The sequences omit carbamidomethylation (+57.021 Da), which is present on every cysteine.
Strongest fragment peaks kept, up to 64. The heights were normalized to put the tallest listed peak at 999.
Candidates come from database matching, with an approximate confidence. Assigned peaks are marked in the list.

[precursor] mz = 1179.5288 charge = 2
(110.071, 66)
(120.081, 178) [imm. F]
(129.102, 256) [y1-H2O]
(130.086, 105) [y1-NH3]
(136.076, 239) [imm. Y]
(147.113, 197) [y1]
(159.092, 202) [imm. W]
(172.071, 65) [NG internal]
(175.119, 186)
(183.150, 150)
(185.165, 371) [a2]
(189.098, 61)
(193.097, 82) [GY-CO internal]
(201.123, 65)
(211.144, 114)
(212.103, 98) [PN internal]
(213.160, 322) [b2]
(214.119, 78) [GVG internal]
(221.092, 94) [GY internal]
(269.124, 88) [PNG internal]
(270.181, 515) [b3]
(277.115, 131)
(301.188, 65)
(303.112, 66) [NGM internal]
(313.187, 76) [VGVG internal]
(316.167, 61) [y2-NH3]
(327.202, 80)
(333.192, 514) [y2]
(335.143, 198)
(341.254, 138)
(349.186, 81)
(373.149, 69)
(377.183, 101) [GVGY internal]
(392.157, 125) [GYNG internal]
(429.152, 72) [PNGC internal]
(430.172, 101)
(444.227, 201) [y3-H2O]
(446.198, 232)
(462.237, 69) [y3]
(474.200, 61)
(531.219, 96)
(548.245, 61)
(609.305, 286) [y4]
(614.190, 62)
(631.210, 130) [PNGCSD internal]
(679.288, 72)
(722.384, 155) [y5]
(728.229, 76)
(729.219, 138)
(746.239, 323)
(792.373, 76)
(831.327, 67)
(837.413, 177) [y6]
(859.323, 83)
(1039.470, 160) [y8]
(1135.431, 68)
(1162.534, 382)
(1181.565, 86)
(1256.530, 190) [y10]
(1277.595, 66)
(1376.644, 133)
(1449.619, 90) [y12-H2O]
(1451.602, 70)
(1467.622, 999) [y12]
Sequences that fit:
- IVGVGYNGMPNGCSDDIFEWK (very high)
Modifications: only the fixed ones
Elemental formula: C104H152N26O33S2
Calculated monoisotopic mass: 2357.0457 Da
Mass error: -1.1 ppm
Matched intensity: 63%
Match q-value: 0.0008
Stretches of unproven order: I1-V2, V4-M9, P10-N11, G12-C13, S14-D15

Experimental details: Species listed for the study: Spodoptera frugiperda and Trichoplusia ni. The sample: strain: Sf21; material: cells; extract: tryptic peptides, high pH reversed-phase prefractionated; method: MaxQuant Andromeda peak list, HCD FTMS. Digestion: trypsin. Fragments with a clear isotope pattern were recalculated as singly charged ions.